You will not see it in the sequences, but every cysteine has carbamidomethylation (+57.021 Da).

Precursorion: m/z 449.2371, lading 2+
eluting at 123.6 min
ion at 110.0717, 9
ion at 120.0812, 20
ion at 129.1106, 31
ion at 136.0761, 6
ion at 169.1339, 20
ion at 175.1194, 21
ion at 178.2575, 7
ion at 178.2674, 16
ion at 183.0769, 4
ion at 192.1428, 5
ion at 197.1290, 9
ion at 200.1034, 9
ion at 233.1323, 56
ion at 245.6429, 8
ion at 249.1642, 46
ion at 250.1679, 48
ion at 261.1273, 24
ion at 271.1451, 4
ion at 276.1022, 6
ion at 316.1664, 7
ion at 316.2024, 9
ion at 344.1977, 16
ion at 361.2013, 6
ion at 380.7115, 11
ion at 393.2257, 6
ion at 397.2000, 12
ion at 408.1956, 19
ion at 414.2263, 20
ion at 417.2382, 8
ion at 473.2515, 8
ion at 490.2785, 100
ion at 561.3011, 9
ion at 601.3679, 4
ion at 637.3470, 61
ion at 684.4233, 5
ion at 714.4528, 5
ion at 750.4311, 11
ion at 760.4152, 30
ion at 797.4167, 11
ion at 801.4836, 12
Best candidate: M[Oxidation]LFPFAR [high]
Mods: oxidation on M1
Chemical formula: C43H64N10O9S
Precursor error: +2.0 ppm
Explained intensity: 52%
Bond coverage: 5 of 6
Organism: Rhizobium etli
Residues the ladder does not order: F5-A6
Matched peaks: {"175.1194": "y1+ +R", "393.2257": "y3+ +FA", "490.2785": "y4+ +P", "245.6429": "y4++", "637.3470": "y5+ +F", "750.4311": "y6+ +L", "261.1273": "b2+ +M[Oxidation]L", "408.1956": "b3+ +F", "473.2515": "y4-NH3+", "197.1290": "b2-CH4SO+", "344.1977": "b3-CH4SO+", "233.1323": "a2+", "417.2382": "precursor-CH4SO++", "316.1664": "int PFA", "120.0812": "imm F"}

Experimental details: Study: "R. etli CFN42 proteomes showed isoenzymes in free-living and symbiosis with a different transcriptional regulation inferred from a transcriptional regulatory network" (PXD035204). The biological source of the sample is Rhizobium etli CFN 42. The sample: strain: CFN42; material: free-living cells; setting: free-living culture; time: 6 h growth; medium: minimal medium with ammonium chloride and succinate. Protease used: trypsin. The mass spectrometer used was LTQ, with HCD as the fragmentation method.